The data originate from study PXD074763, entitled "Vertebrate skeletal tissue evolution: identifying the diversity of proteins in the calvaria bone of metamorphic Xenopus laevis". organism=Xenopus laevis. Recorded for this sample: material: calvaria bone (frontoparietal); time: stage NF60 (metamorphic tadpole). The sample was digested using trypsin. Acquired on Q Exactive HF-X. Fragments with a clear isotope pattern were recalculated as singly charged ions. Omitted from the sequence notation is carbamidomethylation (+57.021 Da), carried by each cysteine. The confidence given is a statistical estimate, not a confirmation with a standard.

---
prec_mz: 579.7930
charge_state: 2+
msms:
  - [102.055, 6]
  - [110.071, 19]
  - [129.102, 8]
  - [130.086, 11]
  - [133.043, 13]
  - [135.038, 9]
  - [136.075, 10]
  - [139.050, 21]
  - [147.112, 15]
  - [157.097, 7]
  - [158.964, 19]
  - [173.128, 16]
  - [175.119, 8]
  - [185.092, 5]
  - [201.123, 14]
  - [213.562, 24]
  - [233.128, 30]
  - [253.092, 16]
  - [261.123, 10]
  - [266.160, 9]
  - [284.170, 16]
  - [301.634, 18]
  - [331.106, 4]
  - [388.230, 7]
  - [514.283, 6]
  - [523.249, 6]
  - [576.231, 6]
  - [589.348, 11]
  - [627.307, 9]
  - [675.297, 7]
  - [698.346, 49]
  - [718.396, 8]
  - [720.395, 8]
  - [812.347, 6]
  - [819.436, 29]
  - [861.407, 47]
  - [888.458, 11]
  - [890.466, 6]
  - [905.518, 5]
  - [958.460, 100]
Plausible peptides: {"ISPYADEVHK": 0.70, "LSPYADEVHK": 0.30}
Measured neutral mass: 1157.571 Da
Peak identities under the best match:
958.46  y8+
698.35  y6+
861.41  y7+
233.13  int. PY-CO
110.07  Imm-H
173.13  a2+
284.17  y2+
147.11  y1+
201.12  b2+
130.09  y1-NH3+
261.12  int. PY
136.08  Imm-Y
627.31  y5+
266.16  y2-H2O+
129.10  y1-H2O+
675.30  int. PYADEV
157.10  int. SP-CO
576.23  int. PYADE
102.06  Imm-E
523.25  y9++
185.09  int. SP